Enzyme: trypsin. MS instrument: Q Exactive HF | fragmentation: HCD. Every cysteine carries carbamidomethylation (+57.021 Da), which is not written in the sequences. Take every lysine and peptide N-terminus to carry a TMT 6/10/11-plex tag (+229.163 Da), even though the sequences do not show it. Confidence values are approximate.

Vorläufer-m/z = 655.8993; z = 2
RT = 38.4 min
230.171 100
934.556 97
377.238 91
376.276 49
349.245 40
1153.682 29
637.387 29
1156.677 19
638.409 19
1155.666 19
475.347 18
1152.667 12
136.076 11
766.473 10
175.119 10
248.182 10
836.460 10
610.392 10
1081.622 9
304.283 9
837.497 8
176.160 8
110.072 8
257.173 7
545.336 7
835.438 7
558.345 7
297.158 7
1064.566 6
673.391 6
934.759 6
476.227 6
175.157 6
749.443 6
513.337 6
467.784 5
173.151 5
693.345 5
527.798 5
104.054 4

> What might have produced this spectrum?
FPAQYVK
Chance of being right: 0.99

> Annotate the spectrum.
Imm-Y	136.076
whole tag	230.171
int. PAQ	297.158
a1	349.245
y1	376.276
b1	377.238
y6++	467.784
y2	475.347
b3	545.336
y3	638.409
b4	673.391
y4-NH3	749.443
y4	766.473
b5	836.460
y5	837.497
y6	934.556

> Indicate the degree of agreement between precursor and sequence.
The expected m/z is 655.8973, making the error +3.1 ppm.